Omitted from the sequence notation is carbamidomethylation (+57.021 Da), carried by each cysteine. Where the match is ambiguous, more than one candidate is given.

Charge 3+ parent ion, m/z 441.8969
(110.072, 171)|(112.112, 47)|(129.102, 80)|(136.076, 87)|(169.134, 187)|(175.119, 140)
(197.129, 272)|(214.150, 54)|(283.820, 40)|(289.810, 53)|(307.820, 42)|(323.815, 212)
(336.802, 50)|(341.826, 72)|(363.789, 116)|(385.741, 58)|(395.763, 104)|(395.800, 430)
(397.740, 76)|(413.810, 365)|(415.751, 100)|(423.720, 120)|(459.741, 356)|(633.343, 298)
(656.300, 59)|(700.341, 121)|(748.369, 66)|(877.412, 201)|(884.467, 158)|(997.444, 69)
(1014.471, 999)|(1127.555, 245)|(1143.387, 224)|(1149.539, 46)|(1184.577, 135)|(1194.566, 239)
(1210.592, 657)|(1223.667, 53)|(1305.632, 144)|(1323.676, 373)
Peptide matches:
1) (+26.02)-LGIHEDSTNRR, 85%
2) none of these, 15%
Precursor mass error: -0.2 ppm | Intensity explained: 44% | Bonds covered: 7 of 10 | Species: Homo sapiens
Explained peaks:
110.07  immonium H
112.11  a1
169.13  a2
175.12  y1
197.13  b2
633.34  y5
748.37  y6
877.41  y7
997.44  y8-17
1014.47  y8
1127.56  y9
1184.58  y10
1323.68  parent

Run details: Sample origin: Homo sapiens. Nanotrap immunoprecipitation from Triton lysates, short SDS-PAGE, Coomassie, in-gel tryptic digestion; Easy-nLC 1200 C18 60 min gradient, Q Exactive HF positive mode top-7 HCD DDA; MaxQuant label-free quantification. Sample conditions: strain: HEK293; material: cell lysate pull-down (bound fraction); extract: nanotrap immunoprecipitation. The proteins underwent trypsin digestion. MS used: Q Exactive HF. Fragment peaks have been charge-reduced to 1+ wherever their charge could be determined.